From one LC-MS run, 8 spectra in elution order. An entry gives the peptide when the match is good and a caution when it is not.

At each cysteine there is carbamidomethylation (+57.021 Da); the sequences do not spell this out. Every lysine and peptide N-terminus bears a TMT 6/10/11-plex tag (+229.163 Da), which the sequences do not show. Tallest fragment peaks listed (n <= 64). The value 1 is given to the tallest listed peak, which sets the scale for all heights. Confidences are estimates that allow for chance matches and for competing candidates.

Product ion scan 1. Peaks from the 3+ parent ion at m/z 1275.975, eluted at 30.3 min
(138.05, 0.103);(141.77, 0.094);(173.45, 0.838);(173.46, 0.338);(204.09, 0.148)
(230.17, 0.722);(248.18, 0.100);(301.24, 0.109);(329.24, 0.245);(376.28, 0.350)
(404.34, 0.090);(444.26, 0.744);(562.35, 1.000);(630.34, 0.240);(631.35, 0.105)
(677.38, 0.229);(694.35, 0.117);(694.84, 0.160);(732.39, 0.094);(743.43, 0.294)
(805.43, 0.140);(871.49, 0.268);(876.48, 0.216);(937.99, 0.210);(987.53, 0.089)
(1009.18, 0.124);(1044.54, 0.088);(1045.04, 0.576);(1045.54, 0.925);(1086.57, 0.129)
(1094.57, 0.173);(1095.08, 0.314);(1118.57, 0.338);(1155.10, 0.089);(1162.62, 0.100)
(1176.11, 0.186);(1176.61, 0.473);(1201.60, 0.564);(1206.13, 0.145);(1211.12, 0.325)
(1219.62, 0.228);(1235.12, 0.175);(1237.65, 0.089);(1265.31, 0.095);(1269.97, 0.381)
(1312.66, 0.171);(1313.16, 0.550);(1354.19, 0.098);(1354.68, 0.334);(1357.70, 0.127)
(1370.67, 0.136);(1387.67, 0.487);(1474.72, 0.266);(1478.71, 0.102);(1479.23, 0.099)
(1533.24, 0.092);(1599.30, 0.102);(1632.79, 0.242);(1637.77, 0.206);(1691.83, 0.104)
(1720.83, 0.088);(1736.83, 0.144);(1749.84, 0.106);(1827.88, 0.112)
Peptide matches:
1. VDWLQSQN(deam)GVCKVDVYSPGDNQAQDWK with an M+1 precursor [90%]
Matched intensity: 74%
Matched peaks: 562.35 = y2, 1045.54 = b14++ iso1, 444.26 = b2, 230.17 = tag ion, 1045.04 = b14++, 1201.60 = b8, 1313.16 = y19++ iso1, 1387.67 = y10, 1176.61 = b16++ iso1, 1269.97 = parent-NH3+++, 376.28 = y1, 1118.57 = y7, 1211.12 = b17-NH3++, 1095.08 = b15++ iso1, 743.43 = b4, 871.49 = b5, 1474.72 = y11, 329.24 = b1, 630.34 = b3, 677.38 = y3, 1219.62 = b17++, 876.48 = y5, 937.99 = b12++, 1637.77 = y12, 1176.11 = b16++, 1094.57 = b15++, 1312.66 = y19++, 694.84 = y10++ iso1, 1736.83 = y13, 805.43 = y4, 1086.57 = b7, 1357.70 = b10, 694.35 = y10++, 301.24 = a1, 732.39 = internal CKVD, 1533.24 = y23-NH3++, 987.53 = b13++

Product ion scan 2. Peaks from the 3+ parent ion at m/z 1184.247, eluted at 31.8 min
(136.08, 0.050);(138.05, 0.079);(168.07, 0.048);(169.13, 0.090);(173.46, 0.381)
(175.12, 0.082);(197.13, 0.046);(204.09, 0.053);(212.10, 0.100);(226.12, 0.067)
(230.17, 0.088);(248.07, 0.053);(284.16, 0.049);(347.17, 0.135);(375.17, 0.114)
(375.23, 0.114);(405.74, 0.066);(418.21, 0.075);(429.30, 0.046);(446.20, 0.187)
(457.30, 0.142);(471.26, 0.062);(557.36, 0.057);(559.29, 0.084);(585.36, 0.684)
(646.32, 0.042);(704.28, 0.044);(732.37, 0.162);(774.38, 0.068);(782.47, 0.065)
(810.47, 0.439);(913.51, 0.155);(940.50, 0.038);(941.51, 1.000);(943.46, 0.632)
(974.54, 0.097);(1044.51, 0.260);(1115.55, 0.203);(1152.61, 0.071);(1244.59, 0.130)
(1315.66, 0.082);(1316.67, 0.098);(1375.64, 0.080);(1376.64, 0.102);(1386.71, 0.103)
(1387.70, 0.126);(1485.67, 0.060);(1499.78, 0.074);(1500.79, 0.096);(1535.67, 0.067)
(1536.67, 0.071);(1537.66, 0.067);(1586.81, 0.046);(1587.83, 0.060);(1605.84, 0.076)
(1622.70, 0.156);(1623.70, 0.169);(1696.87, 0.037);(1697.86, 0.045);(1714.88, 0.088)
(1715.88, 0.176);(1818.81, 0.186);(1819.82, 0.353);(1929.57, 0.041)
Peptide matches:
1. GGIQPQMPGGYALSQP(ox)VSCMEATPNPMESLR with an M+2 precursor [90%]
Matched intensity: 75%
Matched peaks: 941.51 = b7, 585.36 = b4, 943.46 = y8, 810.47 = b6, 1044.51 = y9, 1115.55 = y10, 446.20 = internal PGGYA, 1715.88 = b15 iso1, 1623.70 = y14 iso1, 732.37 = y6, 1622.70 = y14, 913.51 = a7, 457.30 = b3, 1244.59 = y11, 1387.70 = b12 iso1, 375.23 = y3, 375.17 = internal PGGY, 1386.71 = b12, 1376.64 = y12 iso1, 212.10 = internal PN, 1316.67 = b11 iso1, 1500.79 = b13 iso1, 230.17 = tag ion, 1714.88 = b15, 559.29 = internal PGGYAL, 175.12 = y1, 1315.66 = b11, 1375.64 = y12, 1499.78 = b13, 1152.61 = b10, 1536.67 = y13 iso1, 1535.67 = y13, 226.12 = internal QP, 782.47 = a6, 557.36 = a4, 248.07 = internal SC, 136.08 = immonium Y, 1586.81 = b14, 429.30 = a3, 1697.86 = b15-NH3, 1696.87 = b15-H2O

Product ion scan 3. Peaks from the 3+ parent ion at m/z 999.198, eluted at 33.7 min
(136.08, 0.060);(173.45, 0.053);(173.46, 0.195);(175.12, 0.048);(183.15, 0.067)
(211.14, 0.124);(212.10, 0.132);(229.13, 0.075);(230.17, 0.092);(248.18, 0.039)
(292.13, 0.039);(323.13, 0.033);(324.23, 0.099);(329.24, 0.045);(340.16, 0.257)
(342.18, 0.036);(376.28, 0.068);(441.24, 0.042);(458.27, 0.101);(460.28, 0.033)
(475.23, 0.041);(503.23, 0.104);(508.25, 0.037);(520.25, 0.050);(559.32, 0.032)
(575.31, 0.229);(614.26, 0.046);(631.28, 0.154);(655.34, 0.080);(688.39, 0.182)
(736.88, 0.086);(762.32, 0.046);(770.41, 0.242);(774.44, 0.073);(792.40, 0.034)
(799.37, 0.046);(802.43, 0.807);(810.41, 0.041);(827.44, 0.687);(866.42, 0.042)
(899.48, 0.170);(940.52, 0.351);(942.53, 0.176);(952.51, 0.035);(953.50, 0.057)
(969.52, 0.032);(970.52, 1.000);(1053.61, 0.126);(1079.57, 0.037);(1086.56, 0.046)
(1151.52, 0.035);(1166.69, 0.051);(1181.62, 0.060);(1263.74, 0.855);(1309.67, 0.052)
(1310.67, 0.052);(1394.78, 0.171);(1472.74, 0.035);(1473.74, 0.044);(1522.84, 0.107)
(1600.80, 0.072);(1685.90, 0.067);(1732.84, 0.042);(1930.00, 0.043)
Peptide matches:
1. VMDLNPAPNQYQMPLLLGPNTPVSR with an M+1 precursor [99%]
Matched intensity: 87%
Matched peaks: 970.52 = b7, 1263.74 = y12, 802.43 = b5, 827.44 = y8, 940.52 = y9, 340.16 = internal PNQ, 770.41 = y7, 575.31 = b3, 688.39 = b4, 942.53 = a7, 1394.78 = y13, 899.48 = b6, 631.28 = internal PNQYQ, 212.10 = internal NP, 1053.61 = y10, 211.14 = internal PL, 1522.84 = y14, 503.23 = internal PNQY, 458.27 = y4, 324.23 = internal PLL, 230.17 = tag ion, 774.44 = a5, 1600.80 = b12, 183.15 = internal PL-CO, 1685.90 = y15, 136.08 = immonium Y, 1181.62 = b9, 953.50 = b7-NH3, 1310.67 = b10 iso1, 1309.67 = b10, 1166.69 = y11, 175.12 = y1, 762.32 = internal PNQYQM, 329.24 = b1, 1473.74 = b11 iso1, 441.24 = y4-NH3, 810.41 = y8-NH3, 292.13 = internal QY, 508.25 = internal PAPNQ, 342.18 = internal MPL, 1472.74 = b11, 952.51 = b7-H2O, 460.28 = b2, 559.32 = y5

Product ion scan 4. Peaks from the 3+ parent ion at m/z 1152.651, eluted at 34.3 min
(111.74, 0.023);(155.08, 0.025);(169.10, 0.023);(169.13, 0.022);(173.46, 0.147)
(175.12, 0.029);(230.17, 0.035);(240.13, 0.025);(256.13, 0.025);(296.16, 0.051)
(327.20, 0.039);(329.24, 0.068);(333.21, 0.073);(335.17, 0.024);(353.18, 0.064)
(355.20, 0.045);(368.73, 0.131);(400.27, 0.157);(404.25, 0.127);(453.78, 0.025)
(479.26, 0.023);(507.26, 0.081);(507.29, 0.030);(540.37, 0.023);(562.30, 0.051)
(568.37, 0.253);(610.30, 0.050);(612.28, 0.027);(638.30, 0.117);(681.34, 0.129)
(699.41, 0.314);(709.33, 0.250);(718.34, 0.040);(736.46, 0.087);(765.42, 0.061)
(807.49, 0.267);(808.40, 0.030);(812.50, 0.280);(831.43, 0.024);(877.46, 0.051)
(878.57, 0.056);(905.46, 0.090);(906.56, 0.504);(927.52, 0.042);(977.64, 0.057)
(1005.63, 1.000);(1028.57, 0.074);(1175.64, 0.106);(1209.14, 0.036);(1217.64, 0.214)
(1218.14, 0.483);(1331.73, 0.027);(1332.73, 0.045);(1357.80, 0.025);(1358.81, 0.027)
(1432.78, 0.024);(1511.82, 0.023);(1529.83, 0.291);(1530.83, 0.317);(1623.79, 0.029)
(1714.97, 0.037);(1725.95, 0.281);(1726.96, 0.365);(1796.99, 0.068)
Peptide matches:
1. VAPAPAAVVPPTGPGM(ox)APVPTGVFTDIPISNIR with an M+1 precursor [60%]
2. VAPAPAAVVPPTGP(ox)GMAPVPTGVFTDIPISNIR with an M+1 precursor [30%]
Matched peaks, taking the likeliest candidate: 1005.63 = b9, 906.56 = b8, 1726.96 = y16 iso1, 1530.83 = y14 iso1, 699.41 = y6, 1529.83 = y14, 1725.95 = y16, 812.50 = y7, 807.49 = b7, 568.37 = b4, 400.27 = b2, 1175.64 = y10, 736.46 = b6, 507.26 = internal PPTGPG, 1028.57 = y9, 1796.99 = y17, 329.24 = b1, 353.18 = internal PPTG, 765.42 = y14++, 977.64 = a9, 878.57 = a8, 296.16 = internal PPT, 355.20 = internal VPTG, 1332.73 = y12 iso1, 927.52 = y8, 230.17 = tag ion, 507.29 = internal PAPAAV, 175.12 = y1, 1331.73 = y12, 1358.81 = b13 iso1, 256.13 = internal PTG, 1357.80 = b13, 155.08 = internal GP, 240.13 = internal APA, 1432.78 = y13, 1511.82 = y14-H2O, 540.37 = a4, 169.10 = internal AP

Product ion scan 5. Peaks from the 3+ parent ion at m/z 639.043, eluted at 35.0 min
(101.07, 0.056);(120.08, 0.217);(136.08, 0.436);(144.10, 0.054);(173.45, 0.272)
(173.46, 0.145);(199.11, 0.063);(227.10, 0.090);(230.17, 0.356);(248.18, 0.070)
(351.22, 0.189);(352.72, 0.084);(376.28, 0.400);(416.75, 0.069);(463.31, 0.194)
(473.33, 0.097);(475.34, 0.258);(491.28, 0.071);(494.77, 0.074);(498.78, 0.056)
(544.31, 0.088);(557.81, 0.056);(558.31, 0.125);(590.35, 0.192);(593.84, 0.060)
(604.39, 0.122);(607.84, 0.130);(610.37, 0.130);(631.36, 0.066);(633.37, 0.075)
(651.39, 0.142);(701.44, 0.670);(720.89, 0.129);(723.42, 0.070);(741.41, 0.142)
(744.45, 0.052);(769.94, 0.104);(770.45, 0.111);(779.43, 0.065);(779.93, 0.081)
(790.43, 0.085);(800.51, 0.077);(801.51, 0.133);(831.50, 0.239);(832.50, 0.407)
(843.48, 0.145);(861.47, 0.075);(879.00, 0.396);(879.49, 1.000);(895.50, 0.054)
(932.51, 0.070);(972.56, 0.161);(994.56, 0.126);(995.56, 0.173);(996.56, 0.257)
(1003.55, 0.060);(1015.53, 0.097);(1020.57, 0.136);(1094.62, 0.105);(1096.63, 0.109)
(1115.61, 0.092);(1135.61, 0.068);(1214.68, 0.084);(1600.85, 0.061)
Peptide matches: not identified

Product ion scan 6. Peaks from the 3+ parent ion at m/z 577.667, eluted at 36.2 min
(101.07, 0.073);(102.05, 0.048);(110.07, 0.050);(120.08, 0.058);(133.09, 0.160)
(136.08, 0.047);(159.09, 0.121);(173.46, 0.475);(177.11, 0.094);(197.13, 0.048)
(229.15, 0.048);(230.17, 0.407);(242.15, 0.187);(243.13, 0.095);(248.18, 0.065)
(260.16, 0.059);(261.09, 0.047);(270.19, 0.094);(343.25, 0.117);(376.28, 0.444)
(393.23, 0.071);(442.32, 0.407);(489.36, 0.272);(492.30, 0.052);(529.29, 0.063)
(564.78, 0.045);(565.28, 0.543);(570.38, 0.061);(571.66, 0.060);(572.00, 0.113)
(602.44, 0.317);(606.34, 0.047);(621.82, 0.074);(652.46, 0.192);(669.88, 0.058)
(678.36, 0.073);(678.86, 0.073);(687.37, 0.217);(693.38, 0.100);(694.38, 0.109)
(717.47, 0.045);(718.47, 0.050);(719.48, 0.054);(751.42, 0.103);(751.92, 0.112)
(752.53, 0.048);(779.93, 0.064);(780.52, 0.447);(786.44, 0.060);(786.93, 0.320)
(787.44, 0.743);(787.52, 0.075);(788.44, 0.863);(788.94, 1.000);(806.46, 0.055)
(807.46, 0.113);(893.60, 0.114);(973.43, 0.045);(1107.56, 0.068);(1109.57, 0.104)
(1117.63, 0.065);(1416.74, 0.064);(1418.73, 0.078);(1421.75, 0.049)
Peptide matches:
1. YVNSIWDLLK with a sodium ion in place of a proton (+21.982 Da) (unlocalised) [90%]
Matched peaks: 376.28 = y1, 230.17 = tag ion, 602.44 = y3, 489.36 = y2, 159.09 = immonium W, 572.00 = parent-NH3+++, 693.38 = b4, 393.23 = b1, 571.66 = parent-H2O+++, 669.88 = y9++, 806.46 = b5, 492.30 = b2, 136.08 = immonium Y, 606.34 = b3

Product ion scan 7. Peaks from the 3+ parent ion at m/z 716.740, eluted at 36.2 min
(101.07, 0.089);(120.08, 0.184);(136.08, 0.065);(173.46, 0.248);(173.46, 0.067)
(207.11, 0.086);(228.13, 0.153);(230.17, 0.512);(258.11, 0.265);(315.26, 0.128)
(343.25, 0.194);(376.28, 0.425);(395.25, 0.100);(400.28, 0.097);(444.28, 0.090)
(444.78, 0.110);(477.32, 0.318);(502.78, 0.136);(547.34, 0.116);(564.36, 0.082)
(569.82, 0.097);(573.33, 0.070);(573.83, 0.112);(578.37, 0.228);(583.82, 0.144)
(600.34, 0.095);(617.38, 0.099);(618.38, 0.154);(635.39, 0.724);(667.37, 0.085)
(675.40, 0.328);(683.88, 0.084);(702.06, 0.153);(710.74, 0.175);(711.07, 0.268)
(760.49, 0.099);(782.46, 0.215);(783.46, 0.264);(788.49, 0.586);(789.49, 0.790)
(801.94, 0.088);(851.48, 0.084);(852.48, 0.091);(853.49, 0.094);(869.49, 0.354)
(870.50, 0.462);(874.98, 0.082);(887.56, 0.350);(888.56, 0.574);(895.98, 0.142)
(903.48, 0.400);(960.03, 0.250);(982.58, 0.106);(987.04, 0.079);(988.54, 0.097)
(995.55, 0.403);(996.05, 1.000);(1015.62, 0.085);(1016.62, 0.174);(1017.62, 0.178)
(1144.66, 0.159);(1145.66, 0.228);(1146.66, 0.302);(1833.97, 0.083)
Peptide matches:
1. LGFAGLVQEISFGTTK + a sodium ion in place of a proton (+21.982 Da) (site open) [90%]
Matched peaks: 635.39 = y4, 788.49 = b6, 230.17 = tag ion, 376.28 = y1, 903.48 = y15++, 869.49 = y6, 887.56 = b7, 675.40 = b5, 477.32 = y2, 711.07 = parent-NH3+++, 578.37 = y3, 782.46 = y5, 343.25 = b1, 120.08 = immonium F, 710.74 = parent-H2O+++, 618.38 = b4, 228.13 = internal VQ, 315.26 = a1, 547.34 = b3, 982.58 = y7, 617.38 = y4-H2O, 760.49 = a6, 400.28 = b2, 853.49 = y6-H2O iso2, 852.48 = y6-H2O iso1, 101.07 = immonium Q, 1015.62 = b8, 851.48 = y6-H2O, 874.98 = y14++

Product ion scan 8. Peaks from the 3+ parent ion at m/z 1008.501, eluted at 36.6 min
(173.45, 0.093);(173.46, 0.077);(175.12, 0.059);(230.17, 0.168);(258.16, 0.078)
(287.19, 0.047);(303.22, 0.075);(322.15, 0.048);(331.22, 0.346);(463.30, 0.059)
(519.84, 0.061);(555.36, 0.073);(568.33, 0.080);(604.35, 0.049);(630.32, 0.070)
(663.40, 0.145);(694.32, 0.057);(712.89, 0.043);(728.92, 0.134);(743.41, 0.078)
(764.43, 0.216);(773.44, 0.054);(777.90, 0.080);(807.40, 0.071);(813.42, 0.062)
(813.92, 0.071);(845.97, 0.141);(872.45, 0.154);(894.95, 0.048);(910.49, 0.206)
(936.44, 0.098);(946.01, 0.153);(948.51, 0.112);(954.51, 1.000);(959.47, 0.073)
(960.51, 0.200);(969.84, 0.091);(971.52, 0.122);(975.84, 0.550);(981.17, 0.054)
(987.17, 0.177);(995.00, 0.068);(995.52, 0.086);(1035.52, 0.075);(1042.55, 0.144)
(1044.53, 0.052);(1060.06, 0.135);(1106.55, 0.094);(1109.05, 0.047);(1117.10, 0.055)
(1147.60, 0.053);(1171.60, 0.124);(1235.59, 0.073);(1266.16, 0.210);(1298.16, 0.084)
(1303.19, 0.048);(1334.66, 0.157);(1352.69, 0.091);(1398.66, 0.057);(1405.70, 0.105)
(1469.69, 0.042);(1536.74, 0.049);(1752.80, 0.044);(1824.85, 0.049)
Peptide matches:
1. TPAS(ph)KIASEMAYEAVELTAAEM(ox)R [95%]
Matched intensity: 69%
Matched peaks: 975.84 = parent-H3PO4+++, 331.22 = b1, 764.43 = b11-H3PO4++, 910.49 = b13-H3PO4++, 987.17 = parent-CH4SO+++, 230.17 = tag ion, 1334.66 = y12-CH4SO, 872.45 = y8-CH4SO, 946.01 = b14-H3PO4++, 663.40 = b9-H3PO4++, 1042.55 = y10-CH4SO, 845.97 = b12-H3PO4++, 1060.06 = b16-H3PO4++, 728.92 = b10-H3PO4++, 1171.60 = y11-CH4SO, 971.52 = y9-CH4SO, 1405.70 = y13-CH4SO, 936.44 = y8, 1106.55 = y10, 1298.16 = y22-H3PO4++, 568.33 = b4-H3PO4, 777.90 = b10++, 743.41 = y7-CH4SO, 258.16 = y2-CH4SO, 1035.52 = y9, 303.22 = a1, 1235.59 = y11, 555.36 = b7-H3PO4++, 959.47 = b13++, 807.40 = y7, 813.92 = b11++ iso1, 630.32 = y6-CH4SO, 995.00 = b14++, 813.42 = b11++, 519.84 = b6-H3PO4++, 175.12 = y1, 463.30 = b5-H3PO4++, 1398.66 = y12, 694.32 = y6, 1044.53 = b15++, 1536.74 = y14-CH4SO, 604.35 = b7++, 894.95 = b12++, 322.15 = y2, 1109.05 = b16++, 1752.80 = y16-CH4SO, 1469.69 = y13

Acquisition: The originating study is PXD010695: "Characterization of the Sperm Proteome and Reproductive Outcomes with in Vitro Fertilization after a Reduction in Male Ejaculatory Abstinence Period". Species: Homo sapiens. Conditions of this sample: material: sperm from semen; clinical group: normal. The protease here was trypsin. These are HCD spectra acquired on Orbitrap Fusion.